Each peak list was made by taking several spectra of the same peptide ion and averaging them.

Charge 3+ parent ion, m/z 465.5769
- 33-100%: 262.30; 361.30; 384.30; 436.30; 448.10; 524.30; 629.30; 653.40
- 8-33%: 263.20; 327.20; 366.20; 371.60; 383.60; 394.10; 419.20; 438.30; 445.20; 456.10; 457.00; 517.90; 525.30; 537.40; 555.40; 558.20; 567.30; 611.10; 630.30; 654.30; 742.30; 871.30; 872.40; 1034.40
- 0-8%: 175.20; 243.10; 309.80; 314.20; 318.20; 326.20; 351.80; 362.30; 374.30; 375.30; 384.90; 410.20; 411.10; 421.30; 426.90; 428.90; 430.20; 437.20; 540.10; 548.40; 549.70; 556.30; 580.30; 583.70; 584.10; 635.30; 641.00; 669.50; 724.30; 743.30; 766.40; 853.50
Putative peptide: IDSIEALEYVSR
Confidence: 0.99
Mods: none | Theoretical neutral mass: 1393.7089 Da | Matched intensity: 62% | Stretches of unproven order: I1-D2, S3-E5
Interpreted peaks: 524.30 [y4], 653.40 [y5], 361.30 [y3], 262.30 [y2], 629.30 [b6], 436.30 [b8^2+], 871.30 [b8], 371.60 [b7^2+], 611.10 [b11^2+], 567.30 [b10^2+], 742.30 [b7], 558.20 [b5], 525.30 [y4 iso1], 517.90 [b9^2+], 383.60 [y6^2+], 654.30 [y5 iso1], 419.20 [y7^2+], 327.20 [y5^2+], 872.40 [b8 iso1], 1034.40 [b9], 630.30 [b6 iso1], 743.30 [b7 iso1], 362.30 [y3 iso1], 635.30 [y5-H2O], 175.20 [y1], 584.10 [y10^2+], 766.40 [y6], 853.50 [b8-H2O]

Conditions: The sample material stems from Schizosaccharomyces pombe. MS2 fragmentation method: CID. Fragment m/z values are accurate only to about 0.5.